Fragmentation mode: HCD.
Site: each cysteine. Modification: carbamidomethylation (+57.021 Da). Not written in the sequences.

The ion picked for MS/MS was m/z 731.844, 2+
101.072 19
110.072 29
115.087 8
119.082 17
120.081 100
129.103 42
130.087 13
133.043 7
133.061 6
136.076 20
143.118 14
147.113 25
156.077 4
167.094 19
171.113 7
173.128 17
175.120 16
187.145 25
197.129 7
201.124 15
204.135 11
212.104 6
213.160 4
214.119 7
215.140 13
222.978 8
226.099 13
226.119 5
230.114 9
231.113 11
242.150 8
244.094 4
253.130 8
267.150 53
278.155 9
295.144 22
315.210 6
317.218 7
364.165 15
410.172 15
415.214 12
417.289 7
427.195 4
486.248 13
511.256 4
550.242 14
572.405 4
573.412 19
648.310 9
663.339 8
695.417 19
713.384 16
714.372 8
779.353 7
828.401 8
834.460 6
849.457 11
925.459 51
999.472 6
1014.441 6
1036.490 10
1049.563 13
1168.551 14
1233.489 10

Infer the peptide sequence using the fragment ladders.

The uncharged mass of the precursor at m/z 731.844 (2+) is 1461.673 Da.

y series | from C-terminus | start H2O + H+ (19.018):
y1 147.113: +128.095 = K
y2 278.155: +131.042 = M
y3 415.214: +137.059 = H
y4 486.248: +71.034 = A
y6 713.384: +227.136 = a mass that would fit A + R, or L/I + N, or Q + V
y7 828.401: +115.017 = D
y8 925.459: +97.058 = P
y10 1168.551: +243.092 = a mass that would fit D + Q, or E + N, or G + W
From the final y ion to the whole peptide (MH+): 294.13 = maybe F + F

b ladder (N-terminus first), start = proton (1.007):
b2 295.144: +294.137 = maybe F + F
b3 410.172: +115.028 = D

Between the cleavages of b 410.172 and y 925.459, by the precursor mass: 128.06 = Q

From these steps alone: {294.137}DQPD{227.136}AHMK.

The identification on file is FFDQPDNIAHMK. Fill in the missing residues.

FF accounts for the 294.137 gap (calc. 294.137).
NI accounts for the 227.136 gap (calc. 227.127).
Calculated mass 1461.671 Da; observed 1461.673 Da.

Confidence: 0.99
Fragment ions:
Imm-Q	101.072
Imm-H	110.072
Imm-F	120.081
y1-H2O	129.103
y1-NH3	130.087
y1	147.113
int(QP)	226.119
int(DQ)	244.094
a2	267.150
y2	278.155
b2	295.144
b3	410.172
y3	415.214
y4	486.248
int(PDNIA)	511.256
int(PDNIAH)	648.310
y6	713.384
y7	828.401
y8	925.459
y9-NH3	1036.490
y10	1168.551